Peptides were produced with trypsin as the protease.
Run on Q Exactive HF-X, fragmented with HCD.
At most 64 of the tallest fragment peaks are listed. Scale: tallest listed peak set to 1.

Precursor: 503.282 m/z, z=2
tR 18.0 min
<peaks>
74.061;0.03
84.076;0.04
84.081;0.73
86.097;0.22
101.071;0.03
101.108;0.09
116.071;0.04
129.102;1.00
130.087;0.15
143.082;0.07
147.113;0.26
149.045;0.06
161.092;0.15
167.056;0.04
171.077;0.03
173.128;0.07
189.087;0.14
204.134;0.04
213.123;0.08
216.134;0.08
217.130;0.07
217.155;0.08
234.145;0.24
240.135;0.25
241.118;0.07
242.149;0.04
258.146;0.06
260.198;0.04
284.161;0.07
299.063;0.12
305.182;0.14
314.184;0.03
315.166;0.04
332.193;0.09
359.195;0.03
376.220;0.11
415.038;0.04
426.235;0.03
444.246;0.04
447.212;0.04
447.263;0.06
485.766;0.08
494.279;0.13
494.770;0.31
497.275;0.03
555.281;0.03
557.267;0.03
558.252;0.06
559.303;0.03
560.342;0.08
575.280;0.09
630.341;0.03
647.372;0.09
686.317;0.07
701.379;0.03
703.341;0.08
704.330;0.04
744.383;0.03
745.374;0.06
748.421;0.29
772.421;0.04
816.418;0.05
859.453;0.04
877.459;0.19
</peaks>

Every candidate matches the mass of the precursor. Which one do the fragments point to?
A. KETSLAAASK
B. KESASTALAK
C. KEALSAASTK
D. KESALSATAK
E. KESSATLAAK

Best fit: A
Compare the matched b and y ions: 15 for A, 5 for B, 5 for C, 5 for D and 6 for E.

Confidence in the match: 0.99
Labelled peaks: y1 = 147.113, y2 = 234.145, y3 = 305.182, y4 = 376.220, y6 = 560.342, y7 = 647.372, y8 = 748.421, y9 = 877.459, b2 = 258.146, b3 = 359.195, b5 = 559.303, b6 = 630.341, b7 = 701.379, b8 = 772.421, b9 = 859.453, y1-H2O = 129.102, y1-NH3 = 130.087, y2-H2O = 216.134, b2-H2O = 240.135, b2-NH3 = 241.118, a1 = 101.108, parent-H2O++ = 494.279, parent-NH3++ = 494.770, AA internal = 143.082, TS-CO internal = 161.092, TS-H2O internal = 171.077, TS internal = 189.087, imm(T) = 74.061, imm(K-NH3) = 84.081, imm(L/I) = 86.097